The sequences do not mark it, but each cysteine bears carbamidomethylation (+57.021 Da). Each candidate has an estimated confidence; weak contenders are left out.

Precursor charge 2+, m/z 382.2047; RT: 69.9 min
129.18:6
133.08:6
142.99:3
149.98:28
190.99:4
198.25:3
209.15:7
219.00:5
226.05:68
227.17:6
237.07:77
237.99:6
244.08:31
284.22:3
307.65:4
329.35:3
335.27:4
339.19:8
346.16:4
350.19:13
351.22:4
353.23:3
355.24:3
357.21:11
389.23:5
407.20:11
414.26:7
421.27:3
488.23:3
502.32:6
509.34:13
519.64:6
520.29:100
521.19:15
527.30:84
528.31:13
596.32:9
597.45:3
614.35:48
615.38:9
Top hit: DKLGISM
ID confidence: firm, 99%
Other possibilities: none in contention
PTMs: none
Formula: C32H58N8O11S
Theoretical neutral mass: 762.3946 Da
Matched intensity: 88%
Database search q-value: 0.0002
Species: Schizosaccharomyces pombe
Ions assigned: 149.98 -> y1 | 237.07 -> y2 | 350.19 -> y3 | 407.20 -> y4 | 520.29 -> y5 | 244.08 -> b2 | 357.21 -> b3 | 414.26 -> b4 | 527.30 -> b5 | 614.35 -> b6 | 219.00 -> y2-H2O | 389.23 -> y4-H2O | 502.32 -> y5-H2O | 226.05 -> b2-H2O | 339.19 -> b3-H2O | 509.34 -> b5-H2O | 596.32 -> b6-H2O | 329.35 -> a3 | 351.22 -> y3 M+1 | 521.19 -> y5 M+1 | 528.31 -> b5 M+1 | 615.38 -> b6 M+1

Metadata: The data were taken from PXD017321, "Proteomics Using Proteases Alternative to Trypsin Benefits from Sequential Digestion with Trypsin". In terms of species, the sample is from Schizosaccharomyces pombe OY26. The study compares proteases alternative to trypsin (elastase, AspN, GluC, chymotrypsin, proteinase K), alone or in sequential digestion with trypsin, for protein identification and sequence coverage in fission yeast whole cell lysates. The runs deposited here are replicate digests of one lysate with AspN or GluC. Sample details: strain: oy26; material: whole cell lysate; extract: in-gel digest with AspN. Cleavage enzyme: Asp-N. Mass spectrometer LTQ Orbitrap Elite, fragmentation CID. Fragment m/z values are accurate only to about 0.5.